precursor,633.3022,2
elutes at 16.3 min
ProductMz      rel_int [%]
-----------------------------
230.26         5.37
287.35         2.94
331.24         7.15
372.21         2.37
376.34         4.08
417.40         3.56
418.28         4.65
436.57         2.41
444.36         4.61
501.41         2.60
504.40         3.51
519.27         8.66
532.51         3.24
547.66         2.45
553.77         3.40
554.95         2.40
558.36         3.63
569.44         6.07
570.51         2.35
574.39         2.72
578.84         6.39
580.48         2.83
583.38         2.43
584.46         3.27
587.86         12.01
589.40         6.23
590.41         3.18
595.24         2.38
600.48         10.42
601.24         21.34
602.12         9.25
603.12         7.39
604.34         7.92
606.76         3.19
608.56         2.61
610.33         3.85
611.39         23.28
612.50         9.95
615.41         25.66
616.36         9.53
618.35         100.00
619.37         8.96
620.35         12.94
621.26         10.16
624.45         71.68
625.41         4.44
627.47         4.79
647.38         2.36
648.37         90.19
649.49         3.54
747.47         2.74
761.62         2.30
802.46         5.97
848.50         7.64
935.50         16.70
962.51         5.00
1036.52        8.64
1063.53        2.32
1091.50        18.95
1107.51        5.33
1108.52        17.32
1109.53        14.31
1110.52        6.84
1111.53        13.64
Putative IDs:
  [TMT6plex]-TSTEPGC[Carbamidomethyl]ER, 99%
Mods: a TMT 6/10/11-plex tag on the N-terminus and carbamidomethylation on C7
Formula: C47[13C]4H85N14[15N]O20S
Precursor mass error: -1.7 ppm
Explained intensity: 58%
Bonds covered: 7 of 8
Organism: Homo sapiens
Precursor neutral mass: 1264.590 Da
Marked peaks: 618.35 is y5+, 747.47 is y6+, 848.50 is y7+, 935.50 is y8+, 331.24 is b1+, 418.28 is b2+, 519.27 is b3+, 648.37 is b4+, 802.46 is b6+, 962.51 is b7+, 1091.50 is b8+, 601.24 is y5-NH3+, 501.41 is b3-H2O+, 620.35 is a4+, 1063.53 is a8+, 624.45 is prec-H2O++, 602.12 is y5-NH3+ isotope, 619.37 is y5+ isotope, 649.49 is b4+ isotope

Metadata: Sample from Homo sapiens. Protease for the digest: trypsin. Run on Orbitrap Fusion Lumos, fragmented with CID. MS2 resolution: low (0.5 m/z tolerance).